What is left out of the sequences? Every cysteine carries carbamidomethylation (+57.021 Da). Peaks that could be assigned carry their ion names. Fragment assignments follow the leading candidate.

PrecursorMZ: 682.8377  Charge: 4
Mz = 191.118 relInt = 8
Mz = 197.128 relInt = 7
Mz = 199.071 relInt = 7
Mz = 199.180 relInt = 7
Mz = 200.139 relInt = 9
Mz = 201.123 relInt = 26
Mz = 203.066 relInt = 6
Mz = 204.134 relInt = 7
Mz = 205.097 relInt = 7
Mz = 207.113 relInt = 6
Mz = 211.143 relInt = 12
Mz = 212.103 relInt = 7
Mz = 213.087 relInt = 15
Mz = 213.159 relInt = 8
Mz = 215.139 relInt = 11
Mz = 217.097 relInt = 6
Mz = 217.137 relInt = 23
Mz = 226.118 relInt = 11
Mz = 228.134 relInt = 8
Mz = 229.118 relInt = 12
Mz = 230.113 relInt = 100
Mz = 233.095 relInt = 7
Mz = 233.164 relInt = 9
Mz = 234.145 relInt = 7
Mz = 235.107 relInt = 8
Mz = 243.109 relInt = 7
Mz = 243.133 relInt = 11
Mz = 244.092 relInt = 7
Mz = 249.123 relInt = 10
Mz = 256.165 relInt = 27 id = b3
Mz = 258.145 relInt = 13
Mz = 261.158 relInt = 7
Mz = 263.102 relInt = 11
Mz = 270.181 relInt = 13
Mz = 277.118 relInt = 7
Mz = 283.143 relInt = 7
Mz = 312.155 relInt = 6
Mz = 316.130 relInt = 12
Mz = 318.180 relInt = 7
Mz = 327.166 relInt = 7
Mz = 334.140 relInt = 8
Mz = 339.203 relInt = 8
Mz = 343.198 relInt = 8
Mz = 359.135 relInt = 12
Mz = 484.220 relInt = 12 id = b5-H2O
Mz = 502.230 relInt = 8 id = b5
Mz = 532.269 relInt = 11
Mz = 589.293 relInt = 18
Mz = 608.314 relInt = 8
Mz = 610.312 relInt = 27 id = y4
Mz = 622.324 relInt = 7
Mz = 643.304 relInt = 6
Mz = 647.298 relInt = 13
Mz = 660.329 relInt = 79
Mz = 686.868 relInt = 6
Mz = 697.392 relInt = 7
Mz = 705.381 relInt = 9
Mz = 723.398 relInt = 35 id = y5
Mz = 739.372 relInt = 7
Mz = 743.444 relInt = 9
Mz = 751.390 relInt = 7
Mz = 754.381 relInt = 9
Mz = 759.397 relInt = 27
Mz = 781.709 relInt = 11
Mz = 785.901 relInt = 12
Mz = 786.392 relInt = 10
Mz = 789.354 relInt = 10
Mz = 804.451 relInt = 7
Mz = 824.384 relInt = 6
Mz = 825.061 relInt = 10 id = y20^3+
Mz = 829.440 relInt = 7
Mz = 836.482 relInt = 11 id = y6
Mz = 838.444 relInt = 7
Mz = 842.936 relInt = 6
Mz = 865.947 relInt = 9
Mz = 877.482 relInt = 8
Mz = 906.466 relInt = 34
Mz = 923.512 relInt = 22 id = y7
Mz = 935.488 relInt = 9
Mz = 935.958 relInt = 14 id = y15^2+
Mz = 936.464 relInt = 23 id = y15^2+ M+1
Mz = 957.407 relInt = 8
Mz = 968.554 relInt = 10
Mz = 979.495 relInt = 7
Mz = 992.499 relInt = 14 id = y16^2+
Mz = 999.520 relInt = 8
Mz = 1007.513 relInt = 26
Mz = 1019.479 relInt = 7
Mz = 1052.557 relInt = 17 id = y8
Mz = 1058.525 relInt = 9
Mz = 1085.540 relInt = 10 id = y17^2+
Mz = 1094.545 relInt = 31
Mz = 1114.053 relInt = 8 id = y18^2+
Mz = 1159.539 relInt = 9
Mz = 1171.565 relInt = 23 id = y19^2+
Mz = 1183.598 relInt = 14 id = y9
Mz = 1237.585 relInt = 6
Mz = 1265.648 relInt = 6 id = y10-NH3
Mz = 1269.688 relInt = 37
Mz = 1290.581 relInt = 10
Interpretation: AAIMN(deam)GWLSERDTVMESLLCFKR
Conf.: confident, 98%
Molecular formula: C118H190N32O36S3
Calculated monoisotopic mass: 2727.3183 Da
Explained intensity: 22%
Bond coverage: 12 of 22
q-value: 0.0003
Protein match: Delta-aminolevulinic acid dehydratase (hemB, B6EHB2)
Organism: Aliivibrio salmonicida
Precursor neutral mass: 2727.322 Da
Order not fixed by the main ion series: A1-I3, S9-V14, C20-R23

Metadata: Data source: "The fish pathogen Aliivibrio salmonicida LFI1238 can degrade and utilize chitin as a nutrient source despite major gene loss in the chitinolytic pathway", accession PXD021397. The sample material stems from Aliivibrio salmonicida LFI1238. Peptides were produced with trypsin as the protease. The peptide ions were fragmented by HCD; the mass spectrometer was Q Exactive.